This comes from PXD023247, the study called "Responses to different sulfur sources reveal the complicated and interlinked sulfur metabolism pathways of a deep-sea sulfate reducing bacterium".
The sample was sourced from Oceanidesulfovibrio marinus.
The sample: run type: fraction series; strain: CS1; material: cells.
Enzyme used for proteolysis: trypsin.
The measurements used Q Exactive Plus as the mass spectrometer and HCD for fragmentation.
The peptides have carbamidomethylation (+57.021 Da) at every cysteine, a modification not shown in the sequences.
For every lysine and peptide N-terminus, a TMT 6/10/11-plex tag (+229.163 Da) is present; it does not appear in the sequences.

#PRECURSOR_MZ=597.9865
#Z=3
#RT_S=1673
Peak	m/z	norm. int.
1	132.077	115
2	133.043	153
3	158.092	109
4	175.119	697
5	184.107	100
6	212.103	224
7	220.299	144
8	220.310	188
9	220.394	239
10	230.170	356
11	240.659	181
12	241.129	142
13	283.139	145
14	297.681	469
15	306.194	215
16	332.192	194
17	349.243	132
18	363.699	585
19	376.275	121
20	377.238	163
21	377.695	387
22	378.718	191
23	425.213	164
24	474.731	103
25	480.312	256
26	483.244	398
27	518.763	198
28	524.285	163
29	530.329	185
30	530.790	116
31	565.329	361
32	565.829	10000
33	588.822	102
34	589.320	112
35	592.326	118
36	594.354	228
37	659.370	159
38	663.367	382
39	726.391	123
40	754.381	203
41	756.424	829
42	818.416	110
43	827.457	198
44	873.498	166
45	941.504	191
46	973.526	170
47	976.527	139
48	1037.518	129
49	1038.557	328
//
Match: LHNCPNAPEELLR, high
PTMs: only the fixed ones; Chemical formula: C74[13C]4H127N22[15N]O23S; Mass error: +4.3 ppm; Bonds covered: 9 of 12; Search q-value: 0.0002; Residues the ladder does not order: L1-H2, E10-L12
Peak assignments:
- 133.043: imm. C(cam)
- 158.092: y1-NH3
- 175.119: y1
- 230.170: whole tag
- 240.659: b2^2
- 283.139: internal PNA
- 297.681: b3^2
- 377.695: b4^2
- 378.718: y6^2
- 474.731: b6-NH3^2
- 480.312: b2
- 483.244: b6^2
- 518.763: b7^2
- 530.329: y4
- 594.354: b3
- 659.370: y5
- 726.391: a4
- 754.381: b4
- 756.424: y6
- 827.457: y7
- 941.504: y8
- 1038.557: y9
Likely also present: FTNAPLM[+15.9949]R (2+), giving b3 592.326, b4 663.367, y7 818.416, b6 873.498